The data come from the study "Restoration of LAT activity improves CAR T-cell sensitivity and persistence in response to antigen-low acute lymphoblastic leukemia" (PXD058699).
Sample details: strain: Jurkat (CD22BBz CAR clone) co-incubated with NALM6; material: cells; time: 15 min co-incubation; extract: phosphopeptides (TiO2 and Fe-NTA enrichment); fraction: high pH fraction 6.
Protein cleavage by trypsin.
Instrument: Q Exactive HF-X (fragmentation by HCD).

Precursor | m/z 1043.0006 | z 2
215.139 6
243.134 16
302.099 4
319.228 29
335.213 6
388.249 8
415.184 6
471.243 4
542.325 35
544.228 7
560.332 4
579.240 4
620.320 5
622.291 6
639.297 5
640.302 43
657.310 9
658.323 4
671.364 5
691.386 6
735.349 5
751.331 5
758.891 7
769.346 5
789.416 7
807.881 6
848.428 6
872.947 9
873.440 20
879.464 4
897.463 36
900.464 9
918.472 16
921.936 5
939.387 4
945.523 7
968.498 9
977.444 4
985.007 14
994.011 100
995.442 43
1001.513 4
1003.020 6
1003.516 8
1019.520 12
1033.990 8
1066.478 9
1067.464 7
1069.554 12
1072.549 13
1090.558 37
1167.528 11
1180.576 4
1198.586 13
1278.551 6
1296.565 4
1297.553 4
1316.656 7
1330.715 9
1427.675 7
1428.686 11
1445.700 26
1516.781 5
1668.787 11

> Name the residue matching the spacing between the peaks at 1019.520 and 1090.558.
Subtraction gives 71.038, which matches the residue mass of alanine (A) (71.037).

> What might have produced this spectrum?
1. LELDGEK(+4.03)ETAPEEPGS(+79.97)PAK(+4.03) (0.99)

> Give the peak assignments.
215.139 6 a2
243.134 16 b2
302.099 4 int. DGE
319.228 29 y3
335.213 6 unknown
388.249 8 y4-H3PO4
415.184 6 int. ELDG
471.243 4 b4
542.325 35 y6-H3PO4
544.228 7 unknown
560.332 4 unknown
579.240 4 unknown
620.320 5 unknown
622.291 6 y6-H2O
639.297 5 b6-H2O
640.302 43 y6
657.310 9 b6
658.323 4 unknown
671.364 5 y7-H3PO4
691.386 6 unknown
735.349 5 unknown
751.331 5 y7-H2O
758.891 7 y15-H3PO4(2+)
769.346 5 y7
789.416 7 unknown
807.881 6 y15(2+)
848.428 6 unknown
872.947 9 y17-H3PO4(2+)
873.440 20 unknown
879.464 4 unknown
897.463 36 y9-H3PO4
900.464 9 b8-H2O
918.472 16 b8
921.936 5 y17(2+)
939.387 4 unknown
945.523 7 unknown
968.498 9 y10-H3PO4
977.444 4 unknown
985.007 14 unknown
994.011 100 prec-H3PO4(2+)
995.442 43 y9
1001.513 4 b9-H2O
1003.020 6 unknown
1003.516 8 unknown
1019.520 12 b9
1033.990 8 prec-H2O(2+)
1066.478 9 y10
1067.464 7 unknown
1069.554 12 y11-H3PO4
1072.549 13 b10-H2O
1090.558 37 b10
1167.528 11 y11
1180.576 4 unknown
1198.586 13 y12-H3PO4
1278.551 6 y12-H2O
1296.565 4 y12
1297.553 4 unknown
1316.656 7 b12
1330.715 9 y13-H3PO4
1427.675 7 b13-H2O
1428.686 11 y13
1445.700 26 b13
1516.781 5 y15-H3PO4
1668.787 11 b16-H3PO4

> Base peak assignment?
The signal at m/z 994.011 is annotated prec-H3PO4(2+): the whole peptide after loss of phosphoric acid.

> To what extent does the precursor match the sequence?
From the calculated m/z, 1042.9974, an error of +3.1 ppm follows.

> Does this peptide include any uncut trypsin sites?
Missed cleavages: none.